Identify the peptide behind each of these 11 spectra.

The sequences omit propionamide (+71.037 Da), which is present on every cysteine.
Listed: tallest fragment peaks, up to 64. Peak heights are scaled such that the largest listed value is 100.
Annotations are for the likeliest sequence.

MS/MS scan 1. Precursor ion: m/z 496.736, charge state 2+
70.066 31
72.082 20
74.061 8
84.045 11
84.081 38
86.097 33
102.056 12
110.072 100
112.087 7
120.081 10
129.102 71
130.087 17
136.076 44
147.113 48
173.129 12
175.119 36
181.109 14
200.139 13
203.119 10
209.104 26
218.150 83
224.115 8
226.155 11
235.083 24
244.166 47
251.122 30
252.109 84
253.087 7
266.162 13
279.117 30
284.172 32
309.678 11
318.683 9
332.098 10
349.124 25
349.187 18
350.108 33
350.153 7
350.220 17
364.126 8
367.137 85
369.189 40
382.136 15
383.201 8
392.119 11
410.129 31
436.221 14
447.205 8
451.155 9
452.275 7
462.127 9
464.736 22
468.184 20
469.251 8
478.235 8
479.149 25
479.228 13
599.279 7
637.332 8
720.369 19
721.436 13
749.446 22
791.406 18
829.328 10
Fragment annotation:
110.072  immonium H
136.076  immonium Y
175.119  y1
209.104  b2
464.736  prec-CH4SO(2+)
72.082  immonium V
720.369  y6-CH4SO
791.406  y7-CH4SO
181.109  a2
102.056  immonium E
84.045  immonium E-H2O
637.332  y5
112.087  immonium R-NH3
Best hit: HAM[Oxidation]AVYER
Chance of being right: 90%
Species: Homo sapiens | Measured neutral mass: 991.457 Da | Order taken from the database: H1-A2, A4-E7

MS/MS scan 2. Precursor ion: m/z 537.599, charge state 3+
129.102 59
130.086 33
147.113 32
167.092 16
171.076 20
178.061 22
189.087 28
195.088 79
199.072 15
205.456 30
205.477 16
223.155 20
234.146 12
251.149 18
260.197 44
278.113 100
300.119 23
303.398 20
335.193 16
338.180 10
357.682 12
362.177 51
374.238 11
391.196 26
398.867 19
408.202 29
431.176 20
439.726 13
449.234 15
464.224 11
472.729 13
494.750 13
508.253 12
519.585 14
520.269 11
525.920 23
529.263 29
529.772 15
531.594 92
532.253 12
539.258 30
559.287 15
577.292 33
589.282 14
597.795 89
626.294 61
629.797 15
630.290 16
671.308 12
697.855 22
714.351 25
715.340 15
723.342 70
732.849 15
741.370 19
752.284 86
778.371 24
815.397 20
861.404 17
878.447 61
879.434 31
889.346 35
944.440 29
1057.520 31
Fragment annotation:
531.594  prec-H2O(3+)
597.795  y10(2+)
129.102  y1-H2O
130.086  y1-NH3
577.292  y5
147.113  y1
1057.520  y9
408.202  y7(2+)
529.263  y9(2+)
944.440  y8
189.087  a2
714.351  y6
778.371  b7-H2O
300.119  b3-H2O
697.855  y12(2+)
815.397  y7
223.155  int HI-CO
741.370  y13(2+)
251.149  int HI
630.290  b11-NH3(2+)
335.193  y3
199.072  b2-H2O
732.849  b13(2+)
559.287  y5-H2O
629.797  b11-H2O(2+)
449.234  y4
589.282  y10-NH3(2+)
472.729  y8(2+)
357.682  y6(2+)
234.146  y2
520.269  y9-H2O(2+)
338.180  int TVH
Best hit: ESTVHIETHQNTSK
Chance of being right: 99%
Species: Homo sapiens | Measured neutral mass: 1609.775 Da | Order taken from the database: T3-V4

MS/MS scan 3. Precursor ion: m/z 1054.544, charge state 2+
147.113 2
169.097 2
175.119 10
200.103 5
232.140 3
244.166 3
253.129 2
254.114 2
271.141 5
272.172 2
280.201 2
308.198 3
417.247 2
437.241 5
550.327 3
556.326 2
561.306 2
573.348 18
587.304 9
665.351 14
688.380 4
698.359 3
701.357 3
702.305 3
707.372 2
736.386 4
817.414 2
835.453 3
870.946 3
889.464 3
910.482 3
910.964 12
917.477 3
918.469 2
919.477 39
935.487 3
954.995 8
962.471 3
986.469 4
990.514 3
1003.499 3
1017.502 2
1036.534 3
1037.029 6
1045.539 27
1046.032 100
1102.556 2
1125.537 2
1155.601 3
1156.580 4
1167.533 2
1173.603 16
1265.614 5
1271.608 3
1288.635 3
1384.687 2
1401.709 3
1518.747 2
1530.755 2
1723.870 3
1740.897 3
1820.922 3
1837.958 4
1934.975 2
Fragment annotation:
1046.032  prec-NH3(2+)
919.477  y15(2+)
1045.539  prec-H2O(2+)
573.348  y4
1173.603  y9
665.351  int PPIELD
910.964  y15-NH3(2+)
175.119  y1
587.304  y9(2+)
954.995  y16(2+)
437.241  int PPIE
200.103  b2
271.141  b3
688.380  y5
1156.580  y9-NH3
986.469  y7-NH3
1837.958  y15
1003.499  y7
990.514  y17(2+)
701.357  y11(2+)
910.482  y15-H2O(2+)
1401.709  y11
1740.897  y14
1820.922  y15-NH3
1723.870  y14-NH3
917.477  b9-H2O
1155.601  y9-H2O
308.198  int PPI
935.487  b9
1271.608  y10-NH3
1288.635  y10
550.327  int PPIEL
870.946  y14(2+)
254.114  b3-NH3
561.306  b6-NH3
556.326  y4-NH3
707.372  b7
169.097  int AP
1384.687  y11-NH3
1530.755  y12
253.129  b3-H2O
918.469  b9-NH3
1102.556  y8
817.414  y6
Best hit: QAAPPIELDAVWEDIRER
Chance of being right: 99%
Species: Homo sapiens | Measured neutral mass: 2107.073 Da | Order taken from the database: P5-I6, I15-E17

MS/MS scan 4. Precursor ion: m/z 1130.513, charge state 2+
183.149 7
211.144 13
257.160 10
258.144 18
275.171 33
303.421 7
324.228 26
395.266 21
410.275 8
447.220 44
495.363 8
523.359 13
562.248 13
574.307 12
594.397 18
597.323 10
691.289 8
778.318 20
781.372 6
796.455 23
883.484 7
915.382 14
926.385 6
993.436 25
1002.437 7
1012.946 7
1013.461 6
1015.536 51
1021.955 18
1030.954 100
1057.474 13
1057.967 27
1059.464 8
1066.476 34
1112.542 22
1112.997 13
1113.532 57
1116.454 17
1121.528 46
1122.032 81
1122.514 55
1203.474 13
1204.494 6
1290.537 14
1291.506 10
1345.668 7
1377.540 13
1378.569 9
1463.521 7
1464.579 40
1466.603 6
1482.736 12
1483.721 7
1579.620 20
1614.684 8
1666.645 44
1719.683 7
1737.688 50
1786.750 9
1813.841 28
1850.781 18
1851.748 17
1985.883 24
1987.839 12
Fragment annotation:
1030.954  y21(2+)
1122.032  prec-H2O(2+) 13C
1737.688  y18
1121.528  prec-H2O(2+)
447.220  y4
1666.645  y17
1464.579  y15
1066.476  y22(2+)
275.171  y2
1813.841  b19
1057.967  y22-NH3(2+)
324.228  int PLL
993.436  b21(2+)
1985.883  b21
796.455  b8
395.266  int APLL
778.318  y7
1579.620  y16
594.397  b6
258.144  y2-NH3
1021.955  y21-H2O(2+)
1850.781  y19
1116.454  y11
1290.537  y13
915.382  y8
523.359  b5
562.248  y5
211.144  int PL
1377.540  y14
1057.474  b22(2+)
1203.474  y12
1482.736  b16
257.160  y2-H2O
597.323  int PLLASD
691.289  y6
410.275  b4
495.363  a5
183.149  int PL-CO
1345.668  b15
883.484  b9
1719.683  y18-H2O
Best hit: KAPLLASDSSSSGGSHSEDGDQK
Chance of being right: 90%
Species: Homo sapiens | Measured neutral mass: 2259.011 Da | Order taken from the database: P3-L4, G13-S15, G20-D21

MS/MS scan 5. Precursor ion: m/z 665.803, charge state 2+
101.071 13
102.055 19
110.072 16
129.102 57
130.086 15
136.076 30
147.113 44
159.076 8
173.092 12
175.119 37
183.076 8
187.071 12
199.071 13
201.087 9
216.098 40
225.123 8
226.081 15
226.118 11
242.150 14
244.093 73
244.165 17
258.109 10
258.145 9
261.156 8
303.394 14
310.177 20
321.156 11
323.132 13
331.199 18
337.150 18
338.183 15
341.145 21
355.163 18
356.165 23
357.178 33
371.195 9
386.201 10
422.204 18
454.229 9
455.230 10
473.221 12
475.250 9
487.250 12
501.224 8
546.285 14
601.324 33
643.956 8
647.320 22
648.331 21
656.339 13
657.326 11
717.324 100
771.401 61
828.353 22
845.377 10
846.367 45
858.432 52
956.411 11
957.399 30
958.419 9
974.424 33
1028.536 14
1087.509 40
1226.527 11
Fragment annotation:
717.324  y6
244.093  b2
129.102  y1-H2O
846.367  y7
147.113  y1
1087.509  y9
216.098  a2
974.424  y8
357.178  b3
957.399  y8-NH3
828.353  y7-H2O
102.055  immonium E
337.150  int QEP-H2O
355.163  int QEP
331.199  y3
244.165  y2
226.081  b2-H2O
130.086  y1-NH3
101.071  immonium Q
956.411  y8-H2O
371.195  int ELQ
Best hit: NELQEPCDSPK
Chance of being right: 99%
Species: Homo sapiens | Measured neutral mass: 1329.591 Da | Order taken from the database: N1-E2, P6-D8

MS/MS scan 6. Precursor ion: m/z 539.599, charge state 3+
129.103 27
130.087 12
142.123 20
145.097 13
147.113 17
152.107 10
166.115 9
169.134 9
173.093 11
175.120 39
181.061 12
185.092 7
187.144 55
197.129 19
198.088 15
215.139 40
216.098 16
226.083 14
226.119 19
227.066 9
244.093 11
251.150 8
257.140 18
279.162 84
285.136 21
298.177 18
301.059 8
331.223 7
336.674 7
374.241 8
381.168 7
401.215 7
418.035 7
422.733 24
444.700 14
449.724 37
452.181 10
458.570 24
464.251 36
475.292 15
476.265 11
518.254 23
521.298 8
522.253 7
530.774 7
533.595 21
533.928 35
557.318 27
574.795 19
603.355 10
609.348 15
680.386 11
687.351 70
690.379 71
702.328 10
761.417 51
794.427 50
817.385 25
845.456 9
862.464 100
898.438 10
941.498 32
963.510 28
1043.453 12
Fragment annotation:
279.162  y4(2+)
687.351  y11(2+)
175.120  y1
449.724  y7(2+)
533.928  prec-NH3(3+)
557.318  y4
458.570  y11(3+)
518.254  y8(2+)
533.595  prec-H2O(3+)
574.795  y9(2+)
216.098  a2
226.083  b2-H2O
1043.453  b9-NH3
244.093  b2
476.265  int PQLH
702.328  b6-NH3
898.438  y7
452.181  b4-NH3
166.115  y2(2+)
227.066  b2-NH3
331.223  y2
336.674  y5(2+)
Best hit: QDPQLHPEDPERR
Chance of being right: 99%
Species: Homo sapiens | Measured neutral mass: 1615.775 Da | Order taken from the database: Q1-D2, P3-Q4, P7-E8, P10-E11

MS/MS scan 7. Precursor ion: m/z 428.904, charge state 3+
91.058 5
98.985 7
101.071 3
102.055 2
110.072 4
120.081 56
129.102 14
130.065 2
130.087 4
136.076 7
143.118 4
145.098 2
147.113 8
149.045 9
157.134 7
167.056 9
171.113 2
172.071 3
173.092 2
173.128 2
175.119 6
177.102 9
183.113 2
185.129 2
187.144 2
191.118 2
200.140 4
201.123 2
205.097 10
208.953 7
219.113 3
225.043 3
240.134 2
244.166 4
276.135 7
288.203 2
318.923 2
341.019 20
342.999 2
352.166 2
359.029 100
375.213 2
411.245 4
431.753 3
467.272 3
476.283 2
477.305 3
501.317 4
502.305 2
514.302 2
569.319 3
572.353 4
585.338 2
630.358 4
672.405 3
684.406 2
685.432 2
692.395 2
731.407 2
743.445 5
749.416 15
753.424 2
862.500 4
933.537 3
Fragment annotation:
120.081  immonium F
749.416  y7
129.102  y1-H2O
205.097  b2
177.102  a2
147.113  y1
276.135  int GFA
130.087  y1-NH3
862.500  y8
431.753  y8(2+)
101.071  immonium Q
569.319  y11(2+)
467.272  y9(2+)
933.537  y9
477.305  y4
352.166  b3
692.395  y6
375.213  y7(2+)
731.407  y7-H2O
Best hit: FGFAIGSQTTKK
Chance of being right: 99%
Species: Homo sapiens | Measured neutral mass: 1283.690 Da | Order taken from the database: S7-Q8, T9-K11

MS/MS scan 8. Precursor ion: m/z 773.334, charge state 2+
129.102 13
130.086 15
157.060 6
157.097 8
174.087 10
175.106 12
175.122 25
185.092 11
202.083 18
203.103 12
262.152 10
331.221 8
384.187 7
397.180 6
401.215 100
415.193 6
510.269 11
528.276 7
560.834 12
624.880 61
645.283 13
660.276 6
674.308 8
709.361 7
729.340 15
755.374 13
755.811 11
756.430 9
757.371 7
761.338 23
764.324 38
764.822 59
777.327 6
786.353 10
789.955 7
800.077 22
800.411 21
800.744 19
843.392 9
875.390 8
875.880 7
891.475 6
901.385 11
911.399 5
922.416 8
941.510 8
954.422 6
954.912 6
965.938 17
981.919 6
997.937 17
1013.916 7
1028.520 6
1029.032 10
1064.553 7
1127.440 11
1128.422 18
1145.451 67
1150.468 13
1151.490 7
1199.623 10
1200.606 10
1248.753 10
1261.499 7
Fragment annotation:
401.215  y3
1145.451  b9
764.822  prec-NH3(2+)
764.324  prec-H2O(2+)
175.122  y1
1128.422  b9-NH3
645.283  y5
1127.440  b9-H2O
901.385  b7
786.353  b6
528.276  b4
384.187  y3-NH3
1261.499  y10
Best hit: QRGWEEDEDPER
Chance of being right: 99%
Species: Homo sapiens | Measured neutral mass: 1544.653 Da | Order taken from the database: Q1-R2, G3-W4, E8-D9, P10-E11

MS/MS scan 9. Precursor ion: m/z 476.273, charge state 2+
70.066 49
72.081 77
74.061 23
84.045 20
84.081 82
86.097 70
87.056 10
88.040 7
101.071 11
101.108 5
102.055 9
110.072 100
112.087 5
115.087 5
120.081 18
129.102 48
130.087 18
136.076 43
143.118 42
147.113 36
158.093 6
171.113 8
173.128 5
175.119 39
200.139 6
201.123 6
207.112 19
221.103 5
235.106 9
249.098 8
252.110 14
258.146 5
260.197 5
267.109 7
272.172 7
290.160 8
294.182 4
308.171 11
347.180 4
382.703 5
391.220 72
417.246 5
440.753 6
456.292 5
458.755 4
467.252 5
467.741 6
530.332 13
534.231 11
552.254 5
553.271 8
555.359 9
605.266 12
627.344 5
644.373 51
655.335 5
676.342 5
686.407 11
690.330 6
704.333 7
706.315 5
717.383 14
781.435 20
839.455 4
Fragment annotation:
110.072  immonium H
72.081  immonium V
391.220  y6(2+)
86.097  immonium L/I
644.373  y5
143.118  a2
175.119  y1
84.045  immonium E-H2O
781.435  y6
252.110  int HN
530.332  y4
308.171  b3
87.056  immonium N
102.055  immonium E
171.113  b2
290.160  b3-H2O
440.753  y7(2+)
158.093  y1-NH3
382.703  y6-NH3(2+)
417.246  y3
112.087  immonium R-NH3
627.344  y5-NH3
Best hit: AVHNLLER
Chance of being right: 99%
Species: Homo sapiens | Measured neutral mass: 950.531 Da | Order taken from the database: L6-E7

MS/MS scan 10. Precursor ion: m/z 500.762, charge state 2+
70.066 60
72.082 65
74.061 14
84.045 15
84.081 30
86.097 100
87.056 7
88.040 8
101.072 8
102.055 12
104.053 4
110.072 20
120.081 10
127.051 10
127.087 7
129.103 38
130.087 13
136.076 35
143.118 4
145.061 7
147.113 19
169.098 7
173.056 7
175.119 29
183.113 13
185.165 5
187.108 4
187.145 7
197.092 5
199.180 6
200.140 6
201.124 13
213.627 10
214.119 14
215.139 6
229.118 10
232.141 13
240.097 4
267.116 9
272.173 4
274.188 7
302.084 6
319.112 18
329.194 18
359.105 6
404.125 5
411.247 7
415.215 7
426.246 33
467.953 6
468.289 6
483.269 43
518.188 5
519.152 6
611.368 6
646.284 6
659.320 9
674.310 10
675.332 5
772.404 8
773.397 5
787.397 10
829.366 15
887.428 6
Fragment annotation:
86.097  immonium L/I
72.082  immonium V
129.103  y1-H2O
84.081  immonium K-NH3
110.072  immonium H
147.113  y1
84.045  immonium Q-NH3
214.119  b2
130.087  y1-NH3
674.310  y5
787.397  y6
101.072  immonium Q
415.215  y3
87.056  immonium N
197.092  b2-NH3
104.053  immonium M
Best hit: VNLMQHMK
Chance of being right: 98%
Species: Homo sapiens | Measured neutral mass: 999.509 Da | Order taken from the database: V1-N2, M4-Q5, H6-M7

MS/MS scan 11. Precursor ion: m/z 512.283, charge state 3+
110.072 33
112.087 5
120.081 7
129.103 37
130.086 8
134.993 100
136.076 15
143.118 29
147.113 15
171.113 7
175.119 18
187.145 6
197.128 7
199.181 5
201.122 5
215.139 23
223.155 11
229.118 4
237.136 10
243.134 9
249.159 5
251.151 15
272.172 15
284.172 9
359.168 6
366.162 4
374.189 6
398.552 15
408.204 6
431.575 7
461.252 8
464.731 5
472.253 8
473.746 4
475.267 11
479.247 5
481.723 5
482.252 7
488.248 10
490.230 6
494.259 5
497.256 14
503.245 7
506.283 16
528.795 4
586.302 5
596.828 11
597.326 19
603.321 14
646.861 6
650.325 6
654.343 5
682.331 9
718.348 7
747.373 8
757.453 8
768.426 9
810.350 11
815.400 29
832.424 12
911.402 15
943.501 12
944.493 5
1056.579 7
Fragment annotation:
110.072  immonium H
815.400  y7
215.139  a2
597.326  y10(2+)
175.119  y1
506.283  prec-H2O(3+)
398.552  y10(3+)
603.321  y5
943.501  y8
475.267  y4
243.134  b2
472.253  y8(2+)
461.252  b4-H2O
431.575  y11(3+)
1056.579  y9
718.348  y6
408.204  y7(2+)
646.861  y11(2+)
112.087  immonium R-NH3
586.302  y5-NH3
528.795  y9(2+)
Best hit: ELVHIKPDQSNVR
Chance of being right: 99%
Species: Homo sapiens | Measured neutral mass: 1533.827 Da | Order taken from the database: E1-L2, S10-V12

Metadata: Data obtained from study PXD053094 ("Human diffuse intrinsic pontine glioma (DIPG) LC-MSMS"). Sample: Homo sapiens. The protein sample was treated with trypsin for digestion. The mass spectrometer used was Q Exactive HF, with HCD as the fragmentation method.